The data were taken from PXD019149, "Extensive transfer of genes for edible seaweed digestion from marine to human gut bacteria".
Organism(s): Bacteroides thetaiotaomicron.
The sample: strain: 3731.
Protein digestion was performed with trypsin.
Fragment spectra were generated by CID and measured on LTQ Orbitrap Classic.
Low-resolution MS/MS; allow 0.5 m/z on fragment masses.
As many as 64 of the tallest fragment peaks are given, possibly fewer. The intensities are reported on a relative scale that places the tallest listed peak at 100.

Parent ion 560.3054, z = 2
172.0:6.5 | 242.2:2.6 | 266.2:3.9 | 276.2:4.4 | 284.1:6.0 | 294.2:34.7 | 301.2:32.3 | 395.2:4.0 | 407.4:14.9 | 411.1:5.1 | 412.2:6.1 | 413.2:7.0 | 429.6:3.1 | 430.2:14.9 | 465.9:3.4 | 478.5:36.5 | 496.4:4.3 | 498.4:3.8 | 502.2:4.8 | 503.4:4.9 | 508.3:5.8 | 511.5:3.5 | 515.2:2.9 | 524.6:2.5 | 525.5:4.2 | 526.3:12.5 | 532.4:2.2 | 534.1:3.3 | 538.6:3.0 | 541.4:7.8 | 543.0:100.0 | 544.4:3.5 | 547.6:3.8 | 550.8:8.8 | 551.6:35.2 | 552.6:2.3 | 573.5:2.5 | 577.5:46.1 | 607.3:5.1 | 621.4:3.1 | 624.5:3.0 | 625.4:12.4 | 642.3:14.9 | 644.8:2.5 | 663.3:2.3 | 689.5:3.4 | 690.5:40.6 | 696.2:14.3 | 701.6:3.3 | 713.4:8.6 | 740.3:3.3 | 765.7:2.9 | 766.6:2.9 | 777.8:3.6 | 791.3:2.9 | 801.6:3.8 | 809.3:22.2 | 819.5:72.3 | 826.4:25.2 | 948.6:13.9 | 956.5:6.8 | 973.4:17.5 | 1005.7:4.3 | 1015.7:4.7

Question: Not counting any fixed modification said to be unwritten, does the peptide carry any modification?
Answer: Modifications to report: none.

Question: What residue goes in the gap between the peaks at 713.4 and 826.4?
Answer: The gap is 113.0, which matches leucine or isoleucine (L/I), residue mass 113.1.

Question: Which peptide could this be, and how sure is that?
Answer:
1) NGEEIVALFK (99%)

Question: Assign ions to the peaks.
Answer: 172.0 (b2), 276.2 (y2-H2O), 284.1 (b3-NH3), 294.2 (y2), 301.2 (b3), 407.4 (y3), 412.2 (b4-H2O), 413.2 (b4-NH3), 430.2 (b4), 478.5 (y4), 526.3 (b5-NH3), 551.6 (precursor-H2O++), 577.5 (y5), 625.4 (b6-NH3), 642.3 (b6), 690.5 (y6), 696.2 (b7-NH3), 713.4 (b7), 801.6 (y7-H2O), 809.3 (b8-NH3), 819.5 (y7), 826.4 (b8), 948.6 (y8), 956.5 (b9-NH3), 973.4 (b9), 1005.7 (y9)

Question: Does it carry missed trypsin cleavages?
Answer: There are none.